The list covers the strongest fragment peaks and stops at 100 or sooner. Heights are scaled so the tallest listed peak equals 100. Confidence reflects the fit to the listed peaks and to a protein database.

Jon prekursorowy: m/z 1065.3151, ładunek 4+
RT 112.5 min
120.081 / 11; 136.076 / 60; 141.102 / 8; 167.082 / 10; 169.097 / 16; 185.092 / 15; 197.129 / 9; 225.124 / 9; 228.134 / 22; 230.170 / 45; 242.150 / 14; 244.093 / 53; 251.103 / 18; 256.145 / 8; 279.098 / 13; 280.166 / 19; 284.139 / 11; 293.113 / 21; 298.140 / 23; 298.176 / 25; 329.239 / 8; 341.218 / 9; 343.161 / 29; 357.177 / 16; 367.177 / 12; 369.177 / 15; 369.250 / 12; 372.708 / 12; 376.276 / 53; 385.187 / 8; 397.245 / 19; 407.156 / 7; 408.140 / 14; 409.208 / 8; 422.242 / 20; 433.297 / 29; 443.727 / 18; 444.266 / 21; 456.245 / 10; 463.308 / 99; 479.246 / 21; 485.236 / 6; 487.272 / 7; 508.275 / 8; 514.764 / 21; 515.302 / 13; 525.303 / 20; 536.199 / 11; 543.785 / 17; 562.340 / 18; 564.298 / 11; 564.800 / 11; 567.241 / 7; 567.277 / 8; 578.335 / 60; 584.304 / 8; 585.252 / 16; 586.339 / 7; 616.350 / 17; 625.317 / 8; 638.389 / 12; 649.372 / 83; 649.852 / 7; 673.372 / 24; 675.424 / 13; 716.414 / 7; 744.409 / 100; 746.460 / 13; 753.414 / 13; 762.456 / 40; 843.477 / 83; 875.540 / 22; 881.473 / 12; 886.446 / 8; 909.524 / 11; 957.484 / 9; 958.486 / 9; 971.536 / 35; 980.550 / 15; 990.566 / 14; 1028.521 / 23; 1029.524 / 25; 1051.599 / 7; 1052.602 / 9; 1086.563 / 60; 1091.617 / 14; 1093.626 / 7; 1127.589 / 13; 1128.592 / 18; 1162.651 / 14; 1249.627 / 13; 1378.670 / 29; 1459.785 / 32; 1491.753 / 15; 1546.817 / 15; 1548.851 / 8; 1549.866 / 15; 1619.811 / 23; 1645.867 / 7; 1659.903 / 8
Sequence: (+229.16)-VDATGAVQDYELQPSLVQLDQVLSPAEATDLLADSK(+229.16) (firm, 99%)
PTMs: a TMT 6/10/11-plex tag on the N-terminus and a TMT 6/10/11-plex tag on K36 | Calculated monoisotopic mass: 4257.2310 Da | Precursor error: +0.1 ppm | Matched intensity: 72% | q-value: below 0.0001 | Order not shown by the fragments: P14-V22, P25-E27
Matched peaks: 136.076 -> imm Y, 141.102 -> int(PA-CO), 167.082 -> int(PS-H2O), 169.097 -> int(PA), 185.092 -> int(PS), 228.134 -> int(VQ), 230.170 -> cleaved tag, 242.150 -> int(LQ), 244.093 -> int(QD), 251.103 -> int(DY-CO), 279.098 -> int(DY), 280.166 -> int(PSL-H2O), 293.113 -> int(YE), 298.140 -> int(PAE), 298.176 -> int(PSL), 329.239 -> b_1, 341.218 -> int(LVQ), 343.161 -> int(VQD), 357.177 -> int(QLD), 369.177 -> int(PAEA), 376.276 -> y_1, 397.245 -> int(PSLV), 407.156 -> int(QDY), 408.140 -> int(DYE), 444.266 -> b_2, 456.245 -> int(VQLD), 463.308 -> y_2, 485.236 -> int(QLDQ), 487.272 -> y_7-NH3 2+, 515.302 -> b_3, 525.303 -> int(PSLVQ), 536.199 -> int(QDYE), 578.335 -> y_3, 585.252 -> int(PAEATD), 616.350 -> b_4, 638.389 -> int(PSLVQL), 649.372 -> y_4, 673.372 -> b_5, 716.414 -> a_6, 744.409 -> b_6, 762.456 -> y_5, 843.477 -> b_7, 875.540 -> y_6, 971.536 -> b_8, 990.566 -> y_7, 1086.563 -> b_9, 1091.617 -> y_8, 1162.651 -> y_9, 1249.627 -> b_10, 1378.670 -> b_11, 1459.785 -> y_12, 1491.753 -> b_12, 1546.817 -> y_13, 1619.811 -> b_13, 1659.903 -> y_14
Probable co-eluting peptide: (+229.16)-QEVGNEAAVLGFAGAPWTLAAYAIEGK(+229.16) [z=3] - 433.297 -> y_2, 562.340 -> y_3, 586.339 -> b_3, 675.424 -> y_4, 746.460 -> y_5, 886.446 -> b_6, 909.524 -> y_6, 957.484 -> b_7, 1028.521 -> b_8, 1051.599 -> y_8, 1127.589 -> b_9

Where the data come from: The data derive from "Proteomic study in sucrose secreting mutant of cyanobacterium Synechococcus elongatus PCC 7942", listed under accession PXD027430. Organism: Synechococcus elongatus PCC 7942 = FACHB-805. Proteomic analysis of a Synechococcus elongatus PCC 7942 strain engineered for inducible sucrose secretion, to see how sucrose export changes the proteome. Samples were TMT-labelled and pooled, so the single run holds several conditions mixed together. Proteolytic enzyme: trypsin. Tandem mass spectra were obtained on Q Exactive HF.